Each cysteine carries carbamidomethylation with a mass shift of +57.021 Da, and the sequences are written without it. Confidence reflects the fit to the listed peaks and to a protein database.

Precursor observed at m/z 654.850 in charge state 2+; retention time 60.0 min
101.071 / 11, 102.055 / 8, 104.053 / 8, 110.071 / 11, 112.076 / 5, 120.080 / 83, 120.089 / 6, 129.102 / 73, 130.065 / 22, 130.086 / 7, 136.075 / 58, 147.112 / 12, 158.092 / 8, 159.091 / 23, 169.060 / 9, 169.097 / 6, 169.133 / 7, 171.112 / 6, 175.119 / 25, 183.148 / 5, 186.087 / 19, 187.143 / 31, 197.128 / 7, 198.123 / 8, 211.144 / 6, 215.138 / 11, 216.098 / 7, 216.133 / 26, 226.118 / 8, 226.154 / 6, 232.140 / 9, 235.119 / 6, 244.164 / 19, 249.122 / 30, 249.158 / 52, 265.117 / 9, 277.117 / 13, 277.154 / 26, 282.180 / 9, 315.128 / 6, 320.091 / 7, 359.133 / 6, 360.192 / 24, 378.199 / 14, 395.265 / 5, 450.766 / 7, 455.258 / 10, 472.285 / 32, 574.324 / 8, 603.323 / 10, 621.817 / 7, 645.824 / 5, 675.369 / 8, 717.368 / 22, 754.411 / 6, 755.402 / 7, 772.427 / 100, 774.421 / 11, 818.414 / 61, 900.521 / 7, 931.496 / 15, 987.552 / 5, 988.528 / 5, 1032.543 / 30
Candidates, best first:
#1 LYTITNMPISR: 99%
Mods: none | Elemental formula: C58H97N15O17S | Matched intensity: 36% | Bond coverage: 7 of 10 | Protein: Arsenosugar biosynthesis radical SAM protein ArsS-like C-terminal domain-containing protein (NITMOv2_4158, A0A0K2GHU4) | Residues: 234-244 | Precursor neutral mass: 1307.685 Da
Fragment matches: {"104.053": "immonium M", "136.075": "immonium Y", "158.092": "y1-NH3", "175.119": "y1", "249.158": "a2", "277.154": "b2", "360.192": "b3-H2O", "378.199": "b3", "455.258": "y4-NH3", "472.285": "y4", "574.324": "b5-H2O", "603.323": "y5", "717.368": "y6", "818.414": "y7", "931.496": "y8", "1032.543": "y9"}

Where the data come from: The sample originates from Nitrospira moscoviensis. The sample: run type: fraction series; strain: M-1; genome: NZ_CP011801.1; material: cells; medium: NOB mineral salts medium with nitrite; setting: membrane bioreactor, steady state; extract: soluble protein fraction, high pH reversed-phase fractionated; fraction: high pH fraction 6. Proteins were digested with trypsin. Instrument used: Q Exactive.